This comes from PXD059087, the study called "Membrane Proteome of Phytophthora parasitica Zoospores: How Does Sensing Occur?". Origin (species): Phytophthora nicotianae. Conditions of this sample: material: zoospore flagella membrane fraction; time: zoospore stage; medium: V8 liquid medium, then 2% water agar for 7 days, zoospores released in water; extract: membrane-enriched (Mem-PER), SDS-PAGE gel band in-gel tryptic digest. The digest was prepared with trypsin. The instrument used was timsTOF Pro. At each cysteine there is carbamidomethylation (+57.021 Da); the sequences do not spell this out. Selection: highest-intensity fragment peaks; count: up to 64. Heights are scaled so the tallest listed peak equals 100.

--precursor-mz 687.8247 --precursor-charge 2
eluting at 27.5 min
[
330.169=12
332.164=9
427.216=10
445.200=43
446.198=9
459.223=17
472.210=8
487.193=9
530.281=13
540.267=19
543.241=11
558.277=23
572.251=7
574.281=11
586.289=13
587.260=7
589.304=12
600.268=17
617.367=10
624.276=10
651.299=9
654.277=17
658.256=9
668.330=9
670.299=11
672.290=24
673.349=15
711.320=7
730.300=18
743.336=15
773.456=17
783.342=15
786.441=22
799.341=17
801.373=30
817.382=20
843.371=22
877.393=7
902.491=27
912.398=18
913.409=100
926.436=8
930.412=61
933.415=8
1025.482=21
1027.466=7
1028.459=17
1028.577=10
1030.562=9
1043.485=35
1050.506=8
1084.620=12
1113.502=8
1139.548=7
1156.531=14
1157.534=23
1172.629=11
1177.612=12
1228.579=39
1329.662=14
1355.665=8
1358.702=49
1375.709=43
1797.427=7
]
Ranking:
- TVDEIQDELNAQ | 98%
Modifications: none
Theoretical neutral mass: 1373.6311 Da
Precursor mass error: +2.8 ppm
Intensity explained: 47%
Precursor neutral mass: 1373.635 Da
Stretches of unproven order: T1-E4, Q6-D7
Matched peaks: 913.41 -> y(8)-NH3 | 930.41 -> b(8) | 445.20 -> b(4) | 1228.58 -> b(11) | 1043.49 -> b(9) | 801.37 -> b(7) | 672.29 -> y(6)-NH3 | 558.28 -> b(5) | 1157.53 -> b(10) | 1025.48 -> b(9)-H2O | 817.38 -> y(7) | 540.27 -> b(5)-H2O | 912.40 -> b(8)-H2O | 783.34 -> b(7)-H2O | 1156.53 -> y(10)-H2O | 574.28 -> y(5) | 332.16 -> y(3) | 668.33 -> b(6)-H2O | 472.21 -> int DELN | 1139.55 -> b(10)-H2O